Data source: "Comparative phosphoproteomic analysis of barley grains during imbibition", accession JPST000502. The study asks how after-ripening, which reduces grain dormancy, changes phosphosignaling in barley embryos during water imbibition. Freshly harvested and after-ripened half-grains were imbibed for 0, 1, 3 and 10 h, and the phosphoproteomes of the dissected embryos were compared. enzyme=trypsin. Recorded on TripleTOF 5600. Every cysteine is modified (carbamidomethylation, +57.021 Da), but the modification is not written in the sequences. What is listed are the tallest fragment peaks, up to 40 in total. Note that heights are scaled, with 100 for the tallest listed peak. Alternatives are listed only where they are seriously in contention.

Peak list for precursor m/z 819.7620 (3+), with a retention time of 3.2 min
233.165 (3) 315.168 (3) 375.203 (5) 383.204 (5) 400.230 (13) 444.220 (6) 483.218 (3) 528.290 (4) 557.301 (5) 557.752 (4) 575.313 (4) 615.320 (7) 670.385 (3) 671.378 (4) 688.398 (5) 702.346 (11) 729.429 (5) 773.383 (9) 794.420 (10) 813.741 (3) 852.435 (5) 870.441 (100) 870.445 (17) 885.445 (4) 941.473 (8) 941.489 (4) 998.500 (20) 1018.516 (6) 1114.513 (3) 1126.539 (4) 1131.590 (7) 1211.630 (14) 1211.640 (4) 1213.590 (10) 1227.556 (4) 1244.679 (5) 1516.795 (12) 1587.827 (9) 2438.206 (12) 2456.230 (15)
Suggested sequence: FLNSLLTNDLLSQGAPASSQPQR (prob. 99%)
Theoretical neutral mass: 2456.2660 Da; Bond coverage: 15 of 22; Order taken from the database: F1-N3, S4-L5, T7-D9, P21-R23
Annotated peaks: y10 at 998.50 | y8 at 870.45 | y3 at 400.23 | b14 at 1516.80 | y6 at 702.35 | y12 at 1213.59 | y7 at 773.38 | b15 at 1587.83 | y9 at 941.47 | b10 at 1131.59 | y5 at 615.32 | b4-H2O at 444.22 | b9 at 1018.52 | b5-H2O at 557.30 | y3-NH3 at 383.20 | y8-H2O at 852.44 | b6 at 688.40 | b11 at 1244.68 | b3 at 375.20 | y4 at 528.29 | b6-NH3 at 671.38 | y11 at 1126.54 | y17 2+ at 885.45 | b5 at 575.31 | b6-H2O at 670.39 | a2 at 233.17